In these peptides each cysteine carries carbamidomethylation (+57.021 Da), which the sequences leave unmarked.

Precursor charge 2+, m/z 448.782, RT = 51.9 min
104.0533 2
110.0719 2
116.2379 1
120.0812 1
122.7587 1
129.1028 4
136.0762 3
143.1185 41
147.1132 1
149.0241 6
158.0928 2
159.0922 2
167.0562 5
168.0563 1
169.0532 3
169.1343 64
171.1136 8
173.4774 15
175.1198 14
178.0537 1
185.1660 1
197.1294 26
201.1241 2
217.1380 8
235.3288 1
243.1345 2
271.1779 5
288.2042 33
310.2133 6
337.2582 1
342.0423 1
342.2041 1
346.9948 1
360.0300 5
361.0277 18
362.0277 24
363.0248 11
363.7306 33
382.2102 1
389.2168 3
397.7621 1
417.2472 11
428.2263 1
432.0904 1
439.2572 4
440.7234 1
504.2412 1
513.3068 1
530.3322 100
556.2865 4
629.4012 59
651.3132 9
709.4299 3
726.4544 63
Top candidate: AVPVLELR 0.99
Modifications: none
Chemical formula: C41H73N11O11
Calculated monoisotopic mass: 895.5491 Da
Bond coverage: 6 of 7
Fragment ions: 143.1185 is a2, 158.0928 is y1-NH3, 169.1343 is VP-CO internal, 171.1136 is b2, 175.1198 is y1, 197.1294 is VP internal, 243.1345 is LE internal, 271.1779 is y2-NH3, 288.2042 is y2, 310.2133 is PVL internal, 342.2041 is VLE internal, 363.7306 is y6^2, 417.2472 is y3, 439.2572 is PVLE internal, 513.3068 is y4-NH3, 530.3322 is y4, 629.4012 is y5, 709.4299 is y6-NH3, 726.4544 is y6

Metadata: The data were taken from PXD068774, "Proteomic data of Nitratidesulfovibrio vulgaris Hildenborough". organism=Nitratidesulfovibrio vulgaris str. Hildenborough. Sample conditions: strain: Hildenborough DSM 644; material: whole cell pellet; treatment: no sulfamethoxazole; dose: 0 µM; medium: hydrogen, acetate, sulfate; time: day 31, late stationary phase; extract: tryptic digest of crude extract. Peptides were produced with trypsin as the protease. Acquisition: HCD on Orbitrap Fusion.